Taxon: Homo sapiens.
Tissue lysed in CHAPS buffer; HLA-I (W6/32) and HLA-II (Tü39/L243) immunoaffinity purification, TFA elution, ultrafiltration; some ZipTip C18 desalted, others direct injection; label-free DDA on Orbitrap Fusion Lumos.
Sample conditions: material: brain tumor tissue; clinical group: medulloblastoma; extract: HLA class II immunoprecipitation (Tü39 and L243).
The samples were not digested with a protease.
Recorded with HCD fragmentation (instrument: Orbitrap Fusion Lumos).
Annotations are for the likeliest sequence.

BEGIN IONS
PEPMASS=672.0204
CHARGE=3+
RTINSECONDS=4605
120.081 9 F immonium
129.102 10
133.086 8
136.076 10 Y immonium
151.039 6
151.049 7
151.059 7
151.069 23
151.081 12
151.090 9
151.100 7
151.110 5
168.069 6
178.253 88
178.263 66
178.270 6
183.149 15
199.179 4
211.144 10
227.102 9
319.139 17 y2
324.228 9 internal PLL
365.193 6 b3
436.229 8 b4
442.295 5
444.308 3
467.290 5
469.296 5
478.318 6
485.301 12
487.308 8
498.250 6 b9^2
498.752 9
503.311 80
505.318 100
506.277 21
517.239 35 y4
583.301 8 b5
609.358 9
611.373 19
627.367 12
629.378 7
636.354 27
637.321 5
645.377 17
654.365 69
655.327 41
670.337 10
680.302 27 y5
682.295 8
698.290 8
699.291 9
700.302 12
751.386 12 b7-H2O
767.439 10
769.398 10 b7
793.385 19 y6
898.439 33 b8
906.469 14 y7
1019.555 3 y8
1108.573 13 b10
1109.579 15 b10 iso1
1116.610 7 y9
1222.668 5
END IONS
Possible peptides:
  NLHAFSVEPLLIYPTHY 99%
Mods: none; Molecular formula: C97H140N22O25; Theoretical neutral mass: 2013.0360 Da; Intensity explained: 24%; Bonds covered: 11 of 16; Neutral mass: 2013.039 Da